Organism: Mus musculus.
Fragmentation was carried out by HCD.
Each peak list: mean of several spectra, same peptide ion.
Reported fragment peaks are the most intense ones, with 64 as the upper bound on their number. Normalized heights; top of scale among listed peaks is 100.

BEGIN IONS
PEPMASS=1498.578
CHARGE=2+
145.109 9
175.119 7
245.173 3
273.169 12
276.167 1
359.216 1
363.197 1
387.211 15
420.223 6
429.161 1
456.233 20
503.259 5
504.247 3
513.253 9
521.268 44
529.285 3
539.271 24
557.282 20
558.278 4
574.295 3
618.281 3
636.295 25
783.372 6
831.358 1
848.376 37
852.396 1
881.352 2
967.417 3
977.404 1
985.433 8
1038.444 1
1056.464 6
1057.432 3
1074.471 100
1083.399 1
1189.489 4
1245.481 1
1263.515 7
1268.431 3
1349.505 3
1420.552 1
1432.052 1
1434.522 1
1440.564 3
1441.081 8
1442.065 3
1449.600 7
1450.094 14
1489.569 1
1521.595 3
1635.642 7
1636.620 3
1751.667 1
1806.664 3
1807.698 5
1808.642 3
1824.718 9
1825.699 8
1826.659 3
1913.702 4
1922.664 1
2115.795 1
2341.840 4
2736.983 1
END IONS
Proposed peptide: [iTRAQ4plex]-QNS[Phospho]TPESDYDNTAC[Carbamidomethyl]DPEPDDTGSTR [probable]; alternatively [iTRAQ4plex]-QNST[Phospho]PESDYDNTAC[Carbamidomethyl]DPEPDDTGSTR [unlikely]
The peaks do not settle the modification site.
Modifications: an iTRAQ 4-plex tag on the N-terminus, phosphorylation on S3 and carbamidomethylation on C14
Formula: C112[13C]3H175N33[15N]O56PS
Cleavages seen: 19 of 24
Organism: Mus musculus
Fragment annotation (best match): 145.11 whole tag, 175.12 y1, 245.17 a1, 273.17 b1, 276.17 y2, 359.22 a2, 363.20 y3, 387.21 b2, 420.22 y4, 429.16 internal-PESD, 456.23 b3-H3PO4, 503.26 y5-H2O, 504.25 y5-NH3, 521.27 y5, 557.28 b4-H3PO4, 558.28 b4-H3PO4 isotope, 618.28 y6-H2O, 636.30 y6, 783.37 b6-H3PO4, 831.36 y8-NH3, 848.38 y8, 881.35 b6, 977.40 y9, 985.43 b8-H3PO4, 1056.46 y10-H2O, 1057.43 y10-NH3, 1074.47 y10, 1083.40 b8, 1189.49 y11, 1263.52 b10-H3PO4, 1349.51 y12, 1420.55 y13, 1449.60 p-H3PO4 2+, 1450.09 p-H3PO4 2+ isotope, 1489.57 p-H2O 2+, 1521.60 y14, 1635.64 y15, 1636.62 y15 isotope, 1807.70 b14, 1824.72 b15-H3PO4, 1825.70 b15-H3PO4 isotope, 1913.70 y17, 1922.66 b15, 2115.80 y19, 2341.84 y21